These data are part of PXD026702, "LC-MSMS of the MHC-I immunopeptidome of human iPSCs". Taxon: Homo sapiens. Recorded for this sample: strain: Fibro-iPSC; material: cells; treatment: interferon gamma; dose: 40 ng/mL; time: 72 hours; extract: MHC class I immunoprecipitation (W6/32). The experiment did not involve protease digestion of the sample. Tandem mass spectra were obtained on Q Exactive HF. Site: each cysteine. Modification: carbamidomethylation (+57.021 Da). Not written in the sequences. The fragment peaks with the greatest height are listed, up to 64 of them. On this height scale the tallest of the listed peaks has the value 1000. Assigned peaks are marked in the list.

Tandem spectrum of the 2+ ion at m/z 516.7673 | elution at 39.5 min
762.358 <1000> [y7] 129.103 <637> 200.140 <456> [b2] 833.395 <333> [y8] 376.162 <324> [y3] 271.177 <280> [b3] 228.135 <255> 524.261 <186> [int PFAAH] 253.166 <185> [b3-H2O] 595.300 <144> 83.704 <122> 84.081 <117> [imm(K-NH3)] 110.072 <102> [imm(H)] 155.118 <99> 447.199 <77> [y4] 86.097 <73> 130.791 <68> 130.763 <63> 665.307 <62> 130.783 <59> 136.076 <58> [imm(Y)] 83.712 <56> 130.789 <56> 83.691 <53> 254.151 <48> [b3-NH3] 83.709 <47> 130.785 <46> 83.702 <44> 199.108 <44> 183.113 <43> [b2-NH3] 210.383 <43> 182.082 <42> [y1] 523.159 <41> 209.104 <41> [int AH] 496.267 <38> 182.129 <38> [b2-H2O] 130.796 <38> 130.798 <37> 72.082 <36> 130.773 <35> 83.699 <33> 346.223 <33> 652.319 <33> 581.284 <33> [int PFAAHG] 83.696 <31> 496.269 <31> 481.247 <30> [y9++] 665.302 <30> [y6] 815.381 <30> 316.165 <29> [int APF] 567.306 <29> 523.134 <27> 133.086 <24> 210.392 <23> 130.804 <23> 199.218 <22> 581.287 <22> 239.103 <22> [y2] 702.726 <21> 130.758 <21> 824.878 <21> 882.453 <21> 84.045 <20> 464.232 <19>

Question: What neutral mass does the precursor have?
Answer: That works out to 1031.520 Da: (m/z − 1.00728) × 2.

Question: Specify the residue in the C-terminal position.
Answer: The residue is tyrosine (Y).

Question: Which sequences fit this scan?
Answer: AKAPFAAHGY (99%)

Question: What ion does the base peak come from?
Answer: Ion: y7. m/z: 762.358. Corresponds to the last 7 residues (PFAAHGY), charge 1+.

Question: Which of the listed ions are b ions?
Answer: b2 and b3.

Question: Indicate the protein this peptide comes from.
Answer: Proteasome subunit beta type-2 (PSMB2, P49721), residues 125 to 134.